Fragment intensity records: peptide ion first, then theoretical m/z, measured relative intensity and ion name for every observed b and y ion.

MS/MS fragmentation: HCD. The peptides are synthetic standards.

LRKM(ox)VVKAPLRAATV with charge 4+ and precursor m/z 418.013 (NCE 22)
(118.0863, 8) <y1>
(199.6473, 1) <b3²⁺>
(219.1339, 2) <y2>
(273.1650, 1) <b4²⁺>
(290.1711, 1) <y3>
(309.5309, 1) <y9³⁺>
(314.8687, 1) <b8³⁺>
(322.6992, 1) <b5²⁺>
(347.2197, 1) <b9³⁺>
(364.2267, 1) <y7²⁺>
(372.2335, 1) <b6²⁺>
(375.5765, 1) <y11³⁺>
(384.9144, 1) <b10³⁺>
(398.2874, 1) <b3>
(399.7452, 1) <y8²⁺>
(436.2809, 2) <b7²⁺>
(436.9481, 1) <b11³⁺>
(460.6271, 1) <b12³⁺>
(463.7927, 1) <y9²⁺>
(467.2867, 1) <y13³⁺>
(471.7995, 3) <b8²⁺>
(484.3062, 15) <b13³⁺>
(513.3269, 1) <y10²⁺>
(517.3093, 1) <y5>
(517.9887, 100) <b14³⁺>
(519.3204, 1) <y14³⁺>
(562.8611, 1) <y11²⁺>
(630.3933, 1) <y6>
(644.3912, 1) <b5>
(725.9556, 1) <b13²⁺>
(727.4461, 1) <y7>
(743.4597, 1) <b6>

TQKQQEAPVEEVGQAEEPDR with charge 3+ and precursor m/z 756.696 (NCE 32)
(175.1190, 18) <y1>
(230.1135, 16) <b2>
(387.1987, 37) <y3>
(407.7063, 4) <b7²⁺>
(456.2327, 10) <b8²⁺>
(486.2671, 4) <b4>
(500.7383, 4) <y9²⁺>
(505.7669, 7) <b9²⁺>
(516.2413, 23) <y4>
(570.2882, 14) <b10²⁺>
(614.3256, 4) <b5>
(634.8095, 12) <b11²⁺>
(645.2839, 32) <y5>
(684.3437, 3) <b12²⁺>
(716.3210, 38) <y6>
(727.8416, 7) <y13²⁺>
(743.3682, 10) <b6>
(814.4053, 27) <b7>
(844.3795, 22) <y7>
(901.4010, 100) <y8>
(1000.4694, 23) <y9>
(1010.5266, 10) <b9>
(1129.5120, 14) <y10>
(1139.5691, 4) <b10>
(1258.5546, 16) <y11>
(1268.6117, 6) <b11>

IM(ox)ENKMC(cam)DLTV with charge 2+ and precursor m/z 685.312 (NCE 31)
(118.0863, 12) <y1>
(219.1339, 100) <y2>
(261.1267, 38) <b2>
(332.2180, 2) <y3>
(390.1693, 9) <b3>
(447.2449, 1) <y4>
(462.1928, 6) <b7²⁺>
(504.2122, 7) <b4>
(519.7063, 67) <b8²⁺>
(576.2483, 8) <b9²⁺>
(607.2756, 1) <y5>
(626.7722, 13) <b10²⁺>
(632.3073, 4) <b5>
(763.3477, 12) <b6>
(866.4110, 4) <y7>
(923.3784, 7) <b7>
(980.4540, 4) <y8>
(1038.4053, 37) <b8>
(1109.4966, 12) <y9>
(1151.4894, 14) <b9>
(1256.5320, 3) <y10>

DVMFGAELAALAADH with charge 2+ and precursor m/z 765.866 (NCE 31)
(156.0768, 40) <y1>
(215.1026, 100) <b2>
(271.1037, 25) <y2>
(342.1408, 32) <y3>
(346.1431, 67) <b3>
(413.1779, 48) <y4>
(493.2115, 6) <b4>
(526.2620, 33) <y5>
(550.2330, 6) <b5>
(597.2991, 41) <y6>
(621.2701, 7) <b6>
(658.8188, 2) <y13²⁺>
(668.3362, 55) <y7>
(750.3127, 7) <b7>
(781.4203, 39) <y8>
(863.3968, 4) <b8>
(910.4629, 33) <y9>
(934.4339, 3) <b9>
(981.5000, 21) <y10>
(1005.4710, 4) <b10>
(1038.5215, 82) <y11>
(1185.5898, 39) <y12>
(1316.6304, 8) <y13>

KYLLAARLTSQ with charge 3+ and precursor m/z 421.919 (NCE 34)
(147.0764, 100) <y1>
(234.1084, 27) <y2>
(292.1656, 32) <b2>
(335.1561, 2) <y3>
(405.2496, 58) <b3>
(408.7581, 29) <b7²⁺>
(465.3002, 11) <b8²⁺>
(515.8240, 20) <b9²⁺>
(518.3337, 38) <b4>
(559.3400, 11) <b10²⁺>
(589.3708, 9) <b5>
(604.3413, 5) <y5>
(660.4079, 4) <b6>
(675.3784, 16) <y6>
(746.4155, 13) <y7>
(816.5090, 4) <b7>
(929.5931, 3) <b8>
(972.5837, 4) <y9>
(1030.6407, 3) <b9>

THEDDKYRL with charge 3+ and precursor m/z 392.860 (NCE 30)
(132.1019, 2) <y1>
(226.1368, 1) <y3²⁺>
(239.1139, 41) <b2>
(288.2030, 13) <y2>
(290.1843, 15) <y4²⁺>
(347.6978, 41) <y5²⁺>
(368.1565, 10) <b3>
(405.2112, 4) <y6²⁺>
(451.2664, 100) <y3>
(469.7325, 8) <y7²⁺>
(483.1834, 26) <b4>
(538.2620, 18) <y8²⁺>
(579.3613, 8) <y4>
(598.2103, 7) <b5>
(694.3882, 4) <y5>
(809.4152, 6) <y6>
(938.4578, 5) <y7>

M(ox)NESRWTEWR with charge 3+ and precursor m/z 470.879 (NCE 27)
(175.1190, 25) <y1>
(262.0856, 9) <b2>
(361.1983, 53) <y2>
(389.1876, 3) <y5²⁺>
(391.1282, 6) <b3>
(467.2381, 15) <y6²⁺>
(490.2408, 31) <y3>
(510.7541, 100) <y7²⁺>
(575.2755, 84) <y8²⁺>
(591.2885, 22) <y4>
(632.2969, 100) <y9²⁺>
(777.3679, 9) <y5>

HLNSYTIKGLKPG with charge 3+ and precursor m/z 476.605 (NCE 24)
(173.0921, 100) <y2>
(251.1503, 26) <b2>
(300.1974, 13) <y6²⁺>
(356.7394, 6) <y7²⁺>
(358.6718, 7) <b6²⁺>
(407.2633, 8) <y8²⁺>
(471.2926, 31) <y5>
(507.7720, 4) <b9²⁺>
(532.3110, 5) <y10²⁺>
(564.3140, 7) <b10²⁺>
(589.3324, 30) <y11²⁺>
(599.3875, 18) <y6>
(628.3615, 39) <b11²⁺>
(645.8745, 20) <y12²⁺>
(716.3362, 14) <b6>
(813.5193, 6) <y8>
(829.4203, 13) <b7>

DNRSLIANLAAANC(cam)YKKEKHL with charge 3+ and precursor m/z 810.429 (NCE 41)
(230.0771, 1) <b2>
(269.1608, 54) <y2>
(293.6508, 2) <b5²⁺>
(350.1928, 2) <b6²⁺>
(385.7114, 4) <b7²⁺>
(386.1783, 7) <b3>
(397.2558, 6) <y3>
(442.7329, 13) <b8²⁺>
(473.2103, 7) <b4>
(499.2749, 15) <b9²⁺>
(526.2984, 6) <y4>
(534.7935, 4) <b10²⁺>
(553.2948, 3) <y8²⁺>
(586.2944, 35) <b5>
(654.3933, 9) <y5>
(681.3533, 2) <y11²⁺>
(699.3784, 33) <b6>
(770.4155, 41) <b7>
(782.4883, 3) <y6>
(884.4584, 100) <b8>
(945.5516, 3) <y7>
(997.5425, 11) <b9>
(1068.5796, 8) <b10>
(1139.6167, 4) <b11>
(1210.6538, 3) <b12>
(1361.6995, 2) <y11>

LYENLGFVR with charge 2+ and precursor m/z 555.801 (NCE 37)
(175.1190, 38) <y1>
(274.1874, 11) <y2>
(277.1547, 26) <b2>
(406.1973, 3) <b3>
(421.2558, 10) <y3>
(478.2773, 69) <y4>
(520.2402, 3) <b4>
(591.3613, 26) <y5>
(633.3243, 1) <b5>
(705.4042, 57) <y6>
(834.4468, 100) <y7>
(997.5101, 31) <y8>

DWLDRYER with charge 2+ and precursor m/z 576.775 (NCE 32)
(175.1190, 18) <y1>
(302.1135, 12) <b2>
(304.1616, 1) <y2>
(312.1666, 35) <y4²⁺>
(369.6801, 2) <y5²⁺>
(415.1976, 1) <b3>
(426.2221, 3) <y6²⁺>
(467.2249, 4) <y3>
(519.2618, 100) <y7²⁺>
(623.3260, 1) <y4>
(686.3256, 2) <b5>
(738.3529, 1) <y5>
(849.3890, 1) <b6>
(851.4370, 1) <y6>
(978.4316, 9) <b7>

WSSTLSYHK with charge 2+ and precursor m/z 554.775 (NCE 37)
(147.1128, 27) <y1>
(274.1186, 19) <b2>
(284.1717, 100) <y2>
(447.2350, 26) <y3>
(534.2671, 55) <y4>
(647.3511, 25) <y5>
(748.3988, 28) <y6>
(835.4308, 55) <y7>
(922.4629, 76) <y8>

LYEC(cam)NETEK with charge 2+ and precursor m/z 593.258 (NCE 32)
(147.1128, 6) <y1>
(276.1554, 4) <y2>
(277.1547, 27) <b2>
(377.2031, 14) <y3>
(390.6633, 1) <y6²⁺>
(406.1973, 3) <b3>
(455.1846, 1) <y7²⁺>
(506.2457, 5) <y4>
(536.7162, 9) <y8²⁺>
(566.2279, 1) <b4>
(620.2886, 12) <y5>
(780.3193, 39) <y6>
(809.3134, 1) <b6>
(909.3618, 100) <y7>
(910.3611, 35) <b7>
(1072.4252, 32) <y8>